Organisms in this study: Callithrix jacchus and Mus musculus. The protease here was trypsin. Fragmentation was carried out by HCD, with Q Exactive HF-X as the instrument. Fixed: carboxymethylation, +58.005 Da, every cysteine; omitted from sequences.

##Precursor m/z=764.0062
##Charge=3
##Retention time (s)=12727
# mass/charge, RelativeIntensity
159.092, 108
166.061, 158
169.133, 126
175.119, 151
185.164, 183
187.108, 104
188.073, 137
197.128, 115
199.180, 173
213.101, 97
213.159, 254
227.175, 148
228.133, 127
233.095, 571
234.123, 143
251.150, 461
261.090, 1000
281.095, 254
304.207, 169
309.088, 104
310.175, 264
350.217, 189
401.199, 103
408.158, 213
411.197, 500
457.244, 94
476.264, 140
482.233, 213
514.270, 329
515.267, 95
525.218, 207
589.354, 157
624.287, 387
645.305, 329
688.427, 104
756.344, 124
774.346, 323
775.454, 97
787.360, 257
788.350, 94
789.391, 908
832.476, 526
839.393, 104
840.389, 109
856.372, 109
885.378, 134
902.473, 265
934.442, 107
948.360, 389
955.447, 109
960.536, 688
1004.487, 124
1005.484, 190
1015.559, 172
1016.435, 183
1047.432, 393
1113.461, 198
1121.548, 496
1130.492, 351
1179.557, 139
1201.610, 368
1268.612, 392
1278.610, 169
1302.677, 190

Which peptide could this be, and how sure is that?
SWHNVYCVINNQEMGFYK
Chance of being right: 0.99
Runners-up: none close

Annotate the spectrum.
b8 1047.432
b7 948.360
b5 624.287
y9 1130.492
y5 645.305
y4 514.270
y6 774.346
y2 310.175
b4 525.218
y9-NH3 1113.461
y7-NH3 885.378
immonium W 159.092
y3 457.244

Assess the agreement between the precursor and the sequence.
By calculation the m/z is 764.0067, which means an error of -0.7 ppm.

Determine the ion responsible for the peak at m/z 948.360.
The peak at m/z 948.360 is assigned to b7, which represents the first 7 residues (SWHNVYC), charge 1+.

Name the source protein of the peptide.
Spectrin beta chain, non-erythrocytic 1 (Sptbn1, Q62261, Mus musculus), residues 2220 to 2237 (other genes whose proteins hold it: 1).

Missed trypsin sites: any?
No missed cleavages.